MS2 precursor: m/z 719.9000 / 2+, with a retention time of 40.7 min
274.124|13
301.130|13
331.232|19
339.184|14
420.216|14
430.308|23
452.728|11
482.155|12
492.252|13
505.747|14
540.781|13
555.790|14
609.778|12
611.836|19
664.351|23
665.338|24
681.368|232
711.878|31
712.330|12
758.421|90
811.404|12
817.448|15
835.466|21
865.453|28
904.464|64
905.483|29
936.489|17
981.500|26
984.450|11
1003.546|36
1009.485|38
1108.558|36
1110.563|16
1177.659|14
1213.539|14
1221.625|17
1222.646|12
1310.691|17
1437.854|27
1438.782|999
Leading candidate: RPGAALDPGC(+71.04)VLAK [0.90]
Modified residues: propionamide on C10
Chemical formula: C62H107N19O18S
Calculated mass: 1437.7762 Da
Error: +6.4 ppm
Cleavages seen: 4 of 13
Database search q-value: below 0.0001
From protein: Acetyl-CoA carboxylase 1 (ACACA, Q13085)
Organism: Homo sapiens
Precursor neutral mass: 1437.785 Da
Residues the ladder does not order: R1-D7, P8-C10, A13-K14
Fragment matches:
y3 331.232
y4 430.308
y7 758.421
b7 681.368
b10 1009.485
b11 1108.558
b12 1221.625
b7-NH3 664.351
prec 1438.782

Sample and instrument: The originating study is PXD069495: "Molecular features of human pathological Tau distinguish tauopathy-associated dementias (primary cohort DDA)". Organism(s): Homo sapiens. Digestion protease: trypsin. Instrument of acquisition: timsTOF Pro.